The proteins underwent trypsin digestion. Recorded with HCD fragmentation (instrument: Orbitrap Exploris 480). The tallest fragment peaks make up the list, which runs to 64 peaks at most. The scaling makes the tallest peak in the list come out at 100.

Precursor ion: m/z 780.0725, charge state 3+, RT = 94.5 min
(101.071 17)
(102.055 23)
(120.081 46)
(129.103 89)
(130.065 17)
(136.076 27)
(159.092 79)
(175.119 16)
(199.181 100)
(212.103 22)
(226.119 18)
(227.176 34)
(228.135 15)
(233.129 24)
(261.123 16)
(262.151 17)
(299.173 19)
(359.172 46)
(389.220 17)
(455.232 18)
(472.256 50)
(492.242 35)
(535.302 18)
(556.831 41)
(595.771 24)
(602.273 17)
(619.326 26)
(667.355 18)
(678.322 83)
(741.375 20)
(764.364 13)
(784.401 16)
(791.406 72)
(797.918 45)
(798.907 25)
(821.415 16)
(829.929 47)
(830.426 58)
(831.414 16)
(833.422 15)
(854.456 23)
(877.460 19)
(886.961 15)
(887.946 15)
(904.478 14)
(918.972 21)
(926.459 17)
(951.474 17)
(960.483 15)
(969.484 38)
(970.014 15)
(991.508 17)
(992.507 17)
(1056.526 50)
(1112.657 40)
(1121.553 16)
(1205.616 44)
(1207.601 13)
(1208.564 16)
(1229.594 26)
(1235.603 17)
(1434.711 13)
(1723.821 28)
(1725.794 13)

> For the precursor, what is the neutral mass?
From (m/z − 1.00728) × 3 we get 2337.196 Da.

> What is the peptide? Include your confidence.
LIPYKPDYLDESILWTESR, probability 99%

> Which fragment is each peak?
- immonium E, 102.055
- immonium Y, 136.076
- immonium W, 159.092
- y1, 175.119
- a2, 199.181
- b2, 227.176
- y2, 262.151
- internal PYK, 389.220
- y4, 492.242
- y5, 678.322
- internal PYKPDY, 764.364
- y6, 791.406
- y7, 904.478
- y15++, 926.459
- y8, 991.508
- y8 iso1, 992.507
- y17++, 1056.526
- y10, 1235.603
- b12, 1434.711
- y14, 1723.821

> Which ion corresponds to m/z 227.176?
The signal at m/z 227.176 is annotated b2: the first 2 residues (LI), charge 1+.

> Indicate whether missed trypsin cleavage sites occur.
No site was missed.